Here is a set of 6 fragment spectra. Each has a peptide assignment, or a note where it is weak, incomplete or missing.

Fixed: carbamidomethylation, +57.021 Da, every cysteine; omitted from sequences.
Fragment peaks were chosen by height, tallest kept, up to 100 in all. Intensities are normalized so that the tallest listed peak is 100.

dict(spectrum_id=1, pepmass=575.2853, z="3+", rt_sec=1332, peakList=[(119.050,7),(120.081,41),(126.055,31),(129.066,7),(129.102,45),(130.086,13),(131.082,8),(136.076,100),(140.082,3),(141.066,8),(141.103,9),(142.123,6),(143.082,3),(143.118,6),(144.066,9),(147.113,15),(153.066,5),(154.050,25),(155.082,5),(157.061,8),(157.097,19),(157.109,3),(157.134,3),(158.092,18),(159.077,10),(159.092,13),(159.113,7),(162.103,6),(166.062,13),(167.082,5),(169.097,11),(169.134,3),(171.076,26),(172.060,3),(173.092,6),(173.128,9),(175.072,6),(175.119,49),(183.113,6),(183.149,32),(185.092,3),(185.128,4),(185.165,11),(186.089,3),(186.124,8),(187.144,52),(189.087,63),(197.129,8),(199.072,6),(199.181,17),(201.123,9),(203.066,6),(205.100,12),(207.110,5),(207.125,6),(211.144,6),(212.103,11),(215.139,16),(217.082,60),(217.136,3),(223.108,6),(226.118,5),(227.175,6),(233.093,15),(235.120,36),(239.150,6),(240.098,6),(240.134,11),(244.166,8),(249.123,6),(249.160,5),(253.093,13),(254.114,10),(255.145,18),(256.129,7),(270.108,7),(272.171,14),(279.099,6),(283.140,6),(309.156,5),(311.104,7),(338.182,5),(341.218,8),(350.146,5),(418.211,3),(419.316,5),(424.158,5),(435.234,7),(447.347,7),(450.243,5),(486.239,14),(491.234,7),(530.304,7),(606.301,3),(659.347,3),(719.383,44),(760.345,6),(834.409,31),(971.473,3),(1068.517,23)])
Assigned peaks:
ion	m/z
y1	175.12
y2	272.17
y3	435.23
y6	719.38
y7	834.41
y8	971.47
y8 2+	486.24
y9	1068.52
b2	217.08
y1-H2O	157.11
y1-NH3	158.09
y2-NH3	255.15
y3-NH3	418.21
b2-H2O	199.07
b3-H2O	270.11
a2	189.09
int. SAP	256.13
int. PHD	350.15
int. HDGN	424.16
immonium Y	136.08
Possible sequences: {"SEASAPIPHDGNLYPR": "very high"}
Mass error: +0.9 ppm | Intensity explained: 37% | From protein: Syntenin-1 (SDCBP, O00560) | Residues: 33-48 | Residues the ladder does not order: S1-E2, A3-I7, G11-L13

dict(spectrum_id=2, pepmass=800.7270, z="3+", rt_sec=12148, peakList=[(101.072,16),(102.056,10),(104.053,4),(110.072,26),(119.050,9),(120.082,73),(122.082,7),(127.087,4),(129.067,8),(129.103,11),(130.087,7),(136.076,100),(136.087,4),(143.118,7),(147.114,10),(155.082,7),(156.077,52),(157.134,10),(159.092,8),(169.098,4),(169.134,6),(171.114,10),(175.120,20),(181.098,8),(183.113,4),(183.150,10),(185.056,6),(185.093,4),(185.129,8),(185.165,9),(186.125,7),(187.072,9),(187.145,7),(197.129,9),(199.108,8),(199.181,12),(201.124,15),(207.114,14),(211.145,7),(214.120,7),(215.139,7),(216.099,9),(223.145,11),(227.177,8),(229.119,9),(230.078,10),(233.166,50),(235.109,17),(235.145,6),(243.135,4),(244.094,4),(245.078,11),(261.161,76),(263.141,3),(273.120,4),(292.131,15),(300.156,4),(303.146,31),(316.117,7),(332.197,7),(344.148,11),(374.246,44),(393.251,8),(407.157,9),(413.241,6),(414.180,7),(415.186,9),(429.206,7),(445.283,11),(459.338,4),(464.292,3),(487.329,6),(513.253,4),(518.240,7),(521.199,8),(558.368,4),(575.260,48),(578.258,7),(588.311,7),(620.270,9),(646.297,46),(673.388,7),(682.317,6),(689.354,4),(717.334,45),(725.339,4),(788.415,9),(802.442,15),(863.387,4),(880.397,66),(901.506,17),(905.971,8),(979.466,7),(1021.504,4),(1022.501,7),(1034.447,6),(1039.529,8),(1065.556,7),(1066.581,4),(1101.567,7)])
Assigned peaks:
ion	m/z
y1	156.08
y2	303.15
y4	518.24
y5	575.26
y6	646.30
y7	717.33
y8	880.40
y9	979.47
b2	261.16
b3	374.25
b4	487.33
b5	558.37
b6	673.39
b7	802.44
b8	901.51
y3-NH3	414.18
a2	233.17
a4	459.34
int. AG	129.07
int. LA-CO	157.13
int. LA	185.13
int. NV-CO	186.13
int. AD	187.07
int. LL-CO	199.18
int. EV-CO	201.12
int. YA-CO	207.11
int. NV	214.12
int. SQ	216.10
int. LL	227.18
int. EV	229.12
int. DN	230.08
int. YA	235.11
int. VY-CO	235.15
int. QD	244.09
int. DE	245.08
int. VY	263.14
int. GSQ	273.12
int. YQ	292.13
int. LAD	300.16
int. ADE	316.12
int. DEV	344.15
int. YQD	407.16
int. LLAD	413.24
int. ADEV	415.19
int. FLLA	445.28
int. YQDN	521.20
immonium Q	101.07
immonium E	102.06
immonium H	110.07
immonium F	120.08
immonium Y	136.08
Possible sequences: {"LFLLADEVYQDNVYAAGSQFH": "very high"}
Mass error: +6.6 ppm | Intensity explained: 75% | From protein: Alanine aminotransferase 1 (GPT, P24298) | Residues: 267-287 | Residues the ladder does not order: L1-F2, Y9-N12, S18-Q19

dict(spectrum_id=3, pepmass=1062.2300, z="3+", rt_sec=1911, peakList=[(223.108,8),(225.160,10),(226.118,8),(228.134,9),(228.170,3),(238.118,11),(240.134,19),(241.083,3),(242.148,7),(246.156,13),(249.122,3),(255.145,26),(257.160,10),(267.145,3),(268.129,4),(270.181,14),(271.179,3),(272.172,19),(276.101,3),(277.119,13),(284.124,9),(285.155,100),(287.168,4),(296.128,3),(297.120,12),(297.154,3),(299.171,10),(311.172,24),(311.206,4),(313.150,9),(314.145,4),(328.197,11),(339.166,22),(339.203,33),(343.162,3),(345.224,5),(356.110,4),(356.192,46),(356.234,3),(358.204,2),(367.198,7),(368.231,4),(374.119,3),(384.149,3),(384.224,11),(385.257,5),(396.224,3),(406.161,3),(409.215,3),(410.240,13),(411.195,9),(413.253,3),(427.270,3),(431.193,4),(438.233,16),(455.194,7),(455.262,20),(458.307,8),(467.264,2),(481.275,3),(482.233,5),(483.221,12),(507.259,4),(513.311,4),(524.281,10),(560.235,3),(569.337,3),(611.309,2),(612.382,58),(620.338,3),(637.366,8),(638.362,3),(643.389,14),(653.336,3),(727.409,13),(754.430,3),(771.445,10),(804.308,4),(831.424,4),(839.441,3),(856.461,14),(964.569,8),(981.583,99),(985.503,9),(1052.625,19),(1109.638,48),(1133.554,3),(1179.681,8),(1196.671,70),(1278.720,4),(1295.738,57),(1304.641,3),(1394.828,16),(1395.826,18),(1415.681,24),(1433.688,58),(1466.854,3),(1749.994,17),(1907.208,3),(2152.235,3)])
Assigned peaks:
ion	m/z
y2	246.16
y3	345.22
y4	458.31
y6	643.39
y7	771.45
y9	981.58
y10	1052.63
y11	1109.64
y12	1196.67
y13	1295.74
y18	1749.99
y3-NH3	328.20
y5-NH3	569.34
y13-NH3	1278.72
int. GAP	226.12
int. VAV	270.18
int. ANV	285.16
int. LQG	299.17
int. SGAP	313.15
int. QGQ	314.15
int. PLQ	339.20
int. ANVA	356.19
int. NVAV	384.22
int. PLQG	396.22
int. APLQ	410.24
int. PLQGQ	524.28
int. PLQGQL	637.37
Possible sequences: {"YMGLSLNEEEIRANVAVVSGAPLQGQLVAR": "high"}
Mass error: -0.9 ppm | Intensity explained: 50% | From protein: Syntenin-1 (SDCBP, O00560) | Residues: 56-85 | Residues the ladder does not order: Y1-R12, A13-V17, P22-L23, G25-Q26, A29-R30

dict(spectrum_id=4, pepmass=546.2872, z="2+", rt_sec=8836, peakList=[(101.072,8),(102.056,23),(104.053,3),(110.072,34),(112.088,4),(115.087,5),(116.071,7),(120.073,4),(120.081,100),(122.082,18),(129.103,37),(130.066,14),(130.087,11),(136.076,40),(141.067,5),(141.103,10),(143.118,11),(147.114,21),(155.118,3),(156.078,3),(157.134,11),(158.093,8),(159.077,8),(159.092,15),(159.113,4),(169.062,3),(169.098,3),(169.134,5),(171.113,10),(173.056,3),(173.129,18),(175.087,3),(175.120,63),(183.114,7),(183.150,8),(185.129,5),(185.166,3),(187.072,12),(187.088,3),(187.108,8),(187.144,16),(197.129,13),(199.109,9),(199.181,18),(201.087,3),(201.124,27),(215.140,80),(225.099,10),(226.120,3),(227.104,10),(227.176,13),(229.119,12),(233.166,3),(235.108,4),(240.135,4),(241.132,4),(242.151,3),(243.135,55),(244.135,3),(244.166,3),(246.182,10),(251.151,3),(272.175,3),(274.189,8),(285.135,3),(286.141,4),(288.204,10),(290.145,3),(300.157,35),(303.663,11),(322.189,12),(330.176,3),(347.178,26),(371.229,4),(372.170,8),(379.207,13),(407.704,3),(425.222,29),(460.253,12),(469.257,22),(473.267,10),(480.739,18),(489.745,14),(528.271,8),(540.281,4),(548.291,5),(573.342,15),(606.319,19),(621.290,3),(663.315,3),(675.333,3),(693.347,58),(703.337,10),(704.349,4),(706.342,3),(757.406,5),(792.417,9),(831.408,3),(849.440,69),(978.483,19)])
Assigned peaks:
ion	m/z
y1	175.12
y2	322.19
y3	469.26
y4	606.32
y4 2+	303.66
y5	693.35
y5 2+	347.18
y6	792.42
y7	849.44
y7 2+	425.22
y8	978.48
y8 2+	489.75
b2	243.14
b3	300.16
y1-NH3	158.09
y5-H2O	675.33
y8-H2O 2+	480.74
a2	215.14
int. EG-CO	159.08
int. VS-CO	159.11
int. EG-H2O	169.06
int. VS-H2O	169.10
int. EG	187.07
int. VS	187.11
int. SH	225.10
int. HF	285.14
int. EGV	286.14
int. SHF	372.17
immonium E	102.06
immonium H	110.07
immonium R-NH3	112.09
immonium F	120.08
Possible sequences: {"LEGVSHFFR": "very high"}
Mass error: +3.5 ppm | Intensity explained: 57% | From protein: Ferritin light chain (FTL, P02792) | Residues: 45-53 | Residues the ladder does not order: none

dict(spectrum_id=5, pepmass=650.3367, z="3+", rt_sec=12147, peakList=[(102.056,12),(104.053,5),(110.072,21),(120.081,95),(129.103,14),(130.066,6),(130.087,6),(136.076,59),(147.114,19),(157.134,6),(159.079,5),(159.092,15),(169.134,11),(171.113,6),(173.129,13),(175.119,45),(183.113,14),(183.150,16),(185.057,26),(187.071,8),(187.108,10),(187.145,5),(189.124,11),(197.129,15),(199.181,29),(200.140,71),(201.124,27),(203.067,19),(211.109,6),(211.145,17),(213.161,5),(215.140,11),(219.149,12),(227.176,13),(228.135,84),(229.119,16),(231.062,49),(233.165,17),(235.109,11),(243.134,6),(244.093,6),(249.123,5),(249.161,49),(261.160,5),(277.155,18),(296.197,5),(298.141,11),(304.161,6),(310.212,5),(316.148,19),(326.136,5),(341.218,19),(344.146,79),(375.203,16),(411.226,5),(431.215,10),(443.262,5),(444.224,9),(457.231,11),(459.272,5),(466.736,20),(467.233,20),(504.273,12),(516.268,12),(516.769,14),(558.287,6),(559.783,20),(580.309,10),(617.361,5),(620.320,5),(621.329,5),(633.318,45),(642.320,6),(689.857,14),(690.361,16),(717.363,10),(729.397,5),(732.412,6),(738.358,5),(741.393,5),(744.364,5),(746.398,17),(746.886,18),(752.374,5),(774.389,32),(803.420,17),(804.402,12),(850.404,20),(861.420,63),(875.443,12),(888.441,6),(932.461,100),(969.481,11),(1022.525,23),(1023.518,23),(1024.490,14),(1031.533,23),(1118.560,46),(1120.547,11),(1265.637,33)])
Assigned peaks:
ion	m/z
y1	175.12
y2	304.16
y3	467.23
y4	580.31
y5	717.36
y6	774.39
y7	861.42
y7 2+	431.22
y8	932.46
y8 2+	466.74
y9	1031.53
y9 2+	516.27
y10	1118.56
y10 2+	559.78
y11	1265.64
y11 2+	633.32
y12 2+	689.86
y13 2+	746.89
y14 2+	803.42
b2	231.06
b3	344.15
b4	457.23
y13-NH3 2+	738.36
b3-H2O	326.14
a2	203.07
a3	316.15
int. VA	171.11
int. SV	187.11
int. II-CO	199.18
int. IN-CO	200.14
int. DI-CO	201.12
int. II	227.18
int. IN	228.14
int. DI	229.12
int. IF-CO	233.17
int. FS	235.11
int. LY-CO	249.16
int. IF	261.16
int. LY	277.16
int. IIN	341.22
int. NIF	375.20
immonium E	102.06
immonium H	110.07
immonium F	120.08
immonium Y	136.08
y9 2+ isotope	516.77
y12 2+ isotope	690.36
Possible sequences: {"DDIINIFSVASGHLYER": "high"}
Mass error: +9.9 ppm | Intensity explained: 72% | Residues the ladder does not order: none

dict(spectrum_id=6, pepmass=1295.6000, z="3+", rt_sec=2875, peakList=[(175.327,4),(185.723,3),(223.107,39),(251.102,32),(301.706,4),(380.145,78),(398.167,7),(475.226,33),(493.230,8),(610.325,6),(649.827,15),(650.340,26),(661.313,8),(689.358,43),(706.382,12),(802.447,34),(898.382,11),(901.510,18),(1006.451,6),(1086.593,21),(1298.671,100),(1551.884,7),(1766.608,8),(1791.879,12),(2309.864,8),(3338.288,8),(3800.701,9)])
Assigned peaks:
ion	m/z
y4	475.23
y6	689.36
y7	802.45
y8	901.51
y10	1086.59
y12	1298.67
y13 2+	706.38
b8-NH3	898.38
int. SY-CO	223.11
int. SY	251.10
int. SYE	380.15
int. PDGQ	398.17
int. SYEL	493.23
Possible sequences: {"[Carbamyl]-VALDSEQEMAMAASSSSVEKSYELPDGQVITIGNER": "low"}

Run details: organism=Homo sapiens. Fragmentation = HCD.